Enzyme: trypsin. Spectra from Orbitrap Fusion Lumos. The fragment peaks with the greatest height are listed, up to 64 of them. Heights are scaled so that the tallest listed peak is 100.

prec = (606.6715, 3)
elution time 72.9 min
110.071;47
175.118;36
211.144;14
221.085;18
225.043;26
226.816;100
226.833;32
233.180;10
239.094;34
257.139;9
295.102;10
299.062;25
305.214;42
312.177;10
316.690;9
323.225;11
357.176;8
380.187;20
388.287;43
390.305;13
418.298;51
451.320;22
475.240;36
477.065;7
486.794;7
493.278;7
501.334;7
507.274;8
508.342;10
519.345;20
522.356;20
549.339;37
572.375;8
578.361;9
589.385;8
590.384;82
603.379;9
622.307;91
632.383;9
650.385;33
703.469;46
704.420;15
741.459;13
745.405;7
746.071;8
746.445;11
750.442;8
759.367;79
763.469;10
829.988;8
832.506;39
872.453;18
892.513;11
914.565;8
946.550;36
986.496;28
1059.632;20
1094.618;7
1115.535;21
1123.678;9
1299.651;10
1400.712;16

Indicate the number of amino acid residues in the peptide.
Residue count: 12.

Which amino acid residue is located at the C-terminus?
Arginine (R)

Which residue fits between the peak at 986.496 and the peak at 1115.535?
The gap equals 129.039 and corresponds to glutamate (E), which has a residue mass of 129.043.

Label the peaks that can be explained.
m/z 110.07: Imm-H
m/z 175.12: y1
m/z 305.21: cleaved tag
m/z 312.18: y2
m/z 357.18: int LEN
m/z 380.19: y5++
m/z 390.31: a1
m/z 418.30: b1
m/z 475.24: y3
m/z 501.33: b2-H2O
m/z 519.35: b2
m/z 572.38: b3-H2O
m/z 590.38: b3
m/z 622.31: y4
m/z 703.47: b4
m/z 745.41: b10-NH3++
m/z 759.37: y5
m/z 832.51: b5
m/z 872.45: y6
m/z 946.55: b6
m/z 986.50: y7
m/z 1059.63: b7
m/z 1115.54: y8
m/z 1299.65: y10
m/z 1400.71: y11

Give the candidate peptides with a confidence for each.
[TMTpro]-LTALENLHFYHR
Certainty: near certain

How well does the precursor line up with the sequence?
The theoretical m/z is 606.6709, which gives an error of +1.0 ppm.

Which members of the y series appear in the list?
y1, y2, y3, y4, y5, y6, y7, y8, y10 and y11.

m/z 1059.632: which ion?
Peak at m/z 1059.632, assigned b7: the first 7 residues (LTALENL), charge 1+.